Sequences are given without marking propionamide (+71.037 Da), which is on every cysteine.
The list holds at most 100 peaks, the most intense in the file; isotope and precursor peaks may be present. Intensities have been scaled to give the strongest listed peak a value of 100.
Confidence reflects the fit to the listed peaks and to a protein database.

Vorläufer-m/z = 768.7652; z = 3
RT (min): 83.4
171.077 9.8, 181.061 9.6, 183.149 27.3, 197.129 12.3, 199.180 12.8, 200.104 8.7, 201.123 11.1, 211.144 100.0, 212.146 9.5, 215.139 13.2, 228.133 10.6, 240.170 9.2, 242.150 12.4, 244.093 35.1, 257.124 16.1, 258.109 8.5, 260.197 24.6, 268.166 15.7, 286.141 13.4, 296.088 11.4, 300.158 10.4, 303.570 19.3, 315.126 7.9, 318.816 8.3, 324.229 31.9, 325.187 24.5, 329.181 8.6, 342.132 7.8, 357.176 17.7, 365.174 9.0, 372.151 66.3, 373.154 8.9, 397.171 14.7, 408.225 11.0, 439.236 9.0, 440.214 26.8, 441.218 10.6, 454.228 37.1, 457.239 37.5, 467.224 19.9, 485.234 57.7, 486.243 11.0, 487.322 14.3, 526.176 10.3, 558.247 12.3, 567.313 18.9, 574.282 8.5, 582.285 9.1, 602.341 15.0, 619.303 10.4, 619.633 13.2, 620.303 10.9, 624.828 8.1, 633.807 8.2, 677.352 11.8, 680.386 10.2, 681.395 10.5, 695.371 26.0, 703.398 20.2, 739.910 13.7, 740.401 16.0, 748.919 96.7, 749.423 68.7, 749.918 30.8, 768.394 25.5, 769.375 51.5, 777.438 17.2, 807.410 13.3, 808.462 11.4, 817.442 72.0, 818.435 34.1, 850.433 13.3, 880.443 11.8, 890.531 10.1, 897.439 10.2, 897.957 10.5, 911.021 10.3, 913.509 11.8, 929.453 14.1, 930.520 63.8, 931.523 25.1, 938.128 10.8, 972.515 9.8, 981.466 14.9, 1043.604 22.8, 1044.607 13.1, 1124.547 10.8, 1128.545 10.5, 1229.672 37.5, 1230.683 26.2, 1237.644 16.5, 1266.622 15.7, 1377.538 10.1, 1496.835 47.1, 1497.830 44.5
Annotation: internal-IP-28 183.149, internal-AQ 200.104, internal-IP 211.144, internal-IP M+1 212.146, internal-IN 228.133, internal-QD 244.093, b3 257.124, y2 260.197, internal-IPG 268.166, internal-IGE 300.158, internal-IPL 324.229, internal-PGIG 325.187, internal-INT 329.181, internal-QDI 357.176, b4 372.151, b4 M+1 373.154, internal-QDIP 454.228, a5 457.239, b5-18 467.224, b5 485.234, b5 M+1 486.243, y4 487.322, internal-PGIGEI 567.313, b6 582.285, b7-18 677.352, b7 695.371, y6 703.398, y14-18^2 739.910, y14-17^2 740.401, y14^2 748.919, y14^2 M+1 749.423, y14^2 M+2 749.918, b8 808.462, y7 817.442, y8 930.520, y8 M+1 931.523, y9 1043.604, y9 M+1 1044.607, y11 1229.672, y11 M+1 1230.683, y14 1496.835, y14 M+1 1497.830
Best match: GAQDIPLIPGIGEIINTDNIIK (secure)
PTMs: none; Molecular formula: C103H174N26O33; Monoisotopic mass: 2303.2737 Da; Matched intensity: 64%; Backbone bonds with an ion: 13 of 21; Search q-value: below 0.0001; Protein match: ATP binding cassette subfamily D member 3 (ABCD3, A0A3Q1LG95); Residues: 420-441; Species: Bos taurus; Residues whose order the peaks leave open: G1-Q3, P9-I11, G12-E13, T17-D18, N19-I20, I21-K22

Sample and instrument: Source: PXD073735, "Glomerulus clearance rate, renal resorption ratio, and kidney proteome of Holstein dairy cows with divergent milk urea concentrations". The sample originates from Bos taurus. Sample details: strain: German Holstein; material: kidney cortex and medulla; medium: total mixed ration, 15% crude protein. The peptides result from digestion with trypsin. Note that the instrument was Q Exactive HF.